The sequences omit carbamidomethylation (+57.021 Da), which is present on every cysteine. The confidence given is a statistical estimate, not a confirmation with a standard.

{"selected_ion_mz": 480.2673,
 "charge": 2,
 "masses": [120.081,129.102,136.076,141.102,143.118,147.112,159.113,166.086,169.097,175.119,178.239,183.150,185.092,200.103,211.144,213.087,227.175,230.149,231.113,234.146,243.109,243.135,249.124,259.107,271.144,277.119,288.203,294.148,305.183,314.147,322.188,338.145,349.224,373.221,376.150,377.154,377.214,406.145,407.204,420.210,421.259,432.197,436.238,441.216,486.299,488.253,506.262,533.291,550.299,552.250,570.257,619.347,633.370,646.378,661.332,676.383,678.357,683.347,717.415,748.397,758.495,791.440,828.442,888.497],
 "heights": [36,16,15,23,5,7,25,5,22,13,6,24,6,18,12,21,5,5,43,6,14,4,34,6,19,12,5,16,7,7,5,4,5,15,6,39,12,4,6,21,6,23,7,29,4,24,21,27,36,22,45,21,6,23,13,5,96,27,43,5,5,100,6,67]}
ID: APLQEVFR
Assignment confidence: 99%
Chemical formula: C44H70N12O12 | Calculated monoisotopic mass: 958.5236 Da | Precursor mass error: -3.7 ppm | Explained intensity: 35% | Bond coverage: 7 of 7 | Precursor neutral mass: 958.520 Da
Peak labels: 791.440 y6, 678.357 y5, 888.497 y7, 120.081 imm. F, 550.299 y4, 141.102 a2, 169.097 b2, 175.119 y1, 661.332 y5-NH3, 436.238 y7-NH3²⁺, 421.259 y3, 322.188 y2

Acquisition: Organisms in this study: Spodoptera frugiperda and Trichoplusia ni. Sample details: strain: High Five; material: cells; extract: tryptic peptides, high pH reversed-phase prefractionated; method: MaxQuant Andromeda peak list, HCD FTMS. The protease here was trypsin. These are deconvoluted peaks, so an ion of higher charge, the precursor included, can appear at its 1+ m/z.